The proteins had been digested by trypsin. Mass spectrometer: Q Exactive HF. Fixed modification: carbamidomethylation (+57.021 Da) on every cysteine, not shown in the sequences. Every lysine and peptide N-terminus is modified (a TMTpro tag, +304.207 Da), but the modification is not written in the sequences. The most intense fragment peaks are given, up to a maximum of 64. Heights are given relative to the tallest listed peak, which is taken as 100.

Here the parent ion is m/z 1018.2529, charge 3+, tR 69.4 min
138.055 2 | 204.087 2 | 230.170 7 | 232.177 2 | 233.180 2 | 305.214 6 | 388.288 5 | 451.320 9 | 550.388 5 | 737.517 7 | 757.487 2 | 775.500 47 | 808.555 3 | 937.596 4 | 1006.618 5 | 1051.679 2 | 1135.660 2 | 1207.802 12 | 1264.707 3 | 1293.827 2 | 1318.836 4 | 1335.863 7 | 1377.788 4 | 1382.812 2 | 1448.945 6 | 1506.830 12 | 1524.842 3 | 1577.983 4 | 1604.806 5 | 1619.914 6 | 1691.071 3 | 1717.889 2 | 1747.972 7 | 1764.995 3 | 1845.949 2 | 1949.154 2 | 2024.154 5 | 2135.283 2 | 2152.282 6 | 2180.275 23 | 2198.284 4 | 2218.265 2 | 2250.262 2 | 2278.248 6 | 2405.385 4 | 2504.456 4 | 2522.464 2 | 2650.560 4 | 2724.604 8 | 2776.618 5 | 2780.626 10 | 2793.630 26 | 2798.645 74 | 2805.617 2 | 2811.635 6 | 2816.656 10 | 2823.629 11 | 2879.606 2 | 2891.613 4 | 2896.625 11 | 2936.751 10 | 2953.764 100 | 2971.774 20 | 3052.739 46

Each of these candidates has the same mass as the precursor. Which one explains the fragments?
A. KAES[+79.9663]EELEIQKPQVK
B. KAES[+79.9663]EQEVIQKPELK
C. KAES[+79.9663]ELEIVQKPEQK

KAES[+79.9663]EELEIQKPQVK, listed as A.

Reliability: 99%
Marked peaks: 305.214 cleaved tag; 451.320 y(1); 550.388 y(2); 737.517 b(1); 757.487 y(4)-H2O; 775.500 y(4); 808.555 b(2); 937.596 b(3); 1006.618 b(4)-H3PO4; 1135.660 b(5)-H3PO4; 1207.802 y(5); 1264.707 b(6)-H3PO4; 1318.836 y(6)-NH3; 1335.863 y(6); 1377.788 b(7)-H3PO4; 1448.945 y(7); 1506.830 b(8)-H3PO4; 1577.983 y(8); 1604.806 b(8); 1619.914 b(9)-H3PO4; 1691.071 y(9); 1717.889 b(9); 1747.972 b(10)-H3PO4; 1845.949 b(10); 1949.154 y(11); 2180.275 b(11)-H3PO4; 2218.265 y(14)-H3PO4; 2250.262 a(11); 2278.248 b(11); 2405.385 b(13)-H3PO4; 2504.456 b(14)-H3PO4; 3052.739 parent